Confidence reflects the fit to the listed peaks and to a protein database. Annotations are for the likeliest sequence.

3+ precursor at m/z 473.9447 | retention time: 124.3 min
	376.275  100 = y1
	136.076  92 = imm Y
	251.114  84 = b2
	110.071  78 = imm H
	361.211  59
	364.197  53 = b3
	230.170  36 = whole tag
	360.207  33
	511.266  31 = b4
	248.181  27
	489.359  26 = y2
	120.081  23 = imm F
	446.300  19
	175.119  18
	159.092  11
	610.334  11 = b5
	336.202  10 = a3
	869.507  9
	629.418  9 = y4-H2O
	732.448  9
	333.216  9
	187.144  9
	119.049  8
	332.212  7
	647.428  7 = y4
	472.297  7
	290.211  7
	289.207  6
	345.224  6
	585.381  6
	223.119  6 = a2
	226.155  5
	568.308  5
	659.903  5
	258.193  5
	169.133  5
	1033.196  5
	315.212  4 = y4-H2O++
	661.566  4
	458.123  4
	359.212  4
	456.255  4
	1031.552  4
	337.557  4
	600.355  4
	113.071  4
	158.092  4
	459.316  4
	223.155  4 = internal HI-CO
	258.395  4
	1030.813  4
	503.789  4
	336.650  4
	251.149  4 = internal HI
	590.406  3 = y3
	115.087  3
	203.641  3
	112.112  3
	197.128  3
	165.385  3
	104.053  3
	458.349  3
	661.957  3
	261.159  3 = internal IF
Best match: (+42.01)-AHIFVYGTLK(+229.16)
Est. probability: 99%
Lower-ranked matches: none found
PTMs: acetylation on the N-terminus and a TMT 6/10/11-plex tag on K10 | Chemical formula: C66[13C]4H107N14[15N]O16 | Matched intensity: 62% | Bond coverage: 8 of 9 | Protein: Gamma-glutamylaminecyclotransferase (Ggact, Q923B0) | Measured neutral mass: 1418.812 Da

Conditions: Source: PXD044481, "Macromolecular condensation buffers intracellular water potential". The sample was prepared from Mus musculus. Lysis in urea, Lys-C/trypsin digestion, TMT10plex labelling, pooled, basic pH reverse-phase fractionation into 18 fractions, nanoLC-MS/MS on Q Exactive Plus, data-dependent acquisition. Sample details: material: primary lung fibroblasts; tmt channels: control, hypoosmotic, hyperosmotic, low temperature, high temperature (duplicates) mixed in one run. Enzyme: trypsin. Method used for fragmentation: HCD.